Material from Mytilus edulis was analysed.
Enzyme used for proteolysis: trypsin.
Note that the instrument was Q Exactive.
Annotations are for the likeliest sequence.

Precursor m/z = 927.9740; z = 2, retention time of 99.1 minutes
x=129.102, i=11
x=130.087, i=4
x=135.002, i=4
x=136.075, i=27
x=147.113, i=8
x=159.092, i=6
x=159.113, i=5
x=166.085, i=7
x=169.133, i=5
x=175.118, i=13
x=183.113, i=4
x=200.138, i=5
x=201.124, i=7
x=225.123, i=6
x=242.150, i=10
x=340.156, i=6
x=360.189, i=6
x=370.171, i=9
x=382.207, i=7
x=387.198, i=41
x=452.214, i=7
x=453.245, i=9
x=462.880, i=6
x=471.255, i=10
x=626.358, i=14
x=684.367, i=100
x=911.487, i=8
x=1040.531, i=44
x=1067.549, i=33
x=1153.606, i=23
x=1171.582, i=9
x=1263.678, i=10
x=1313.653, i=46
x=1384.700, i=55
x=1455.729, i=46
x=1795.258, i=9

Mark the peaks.
y1 = 175.12; int SI-18 = 183.11; int SI = 201.12; int IQ = 242.15; y3-17 = 370.17; b4-18 = 382.21; y3 = 387.20; b5-18 = 453.25; b5 = 471.26; y6 = 684.37; y8 = 911.49; y9 = 1040.53; y10 = 1153.61; b11 = 1171.58; y11 = 1313.65; y12 = 1384.70; y13 = 1455.73

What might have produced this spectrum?
1. ASIQAAC(cam)LENLPSLPDR (99%)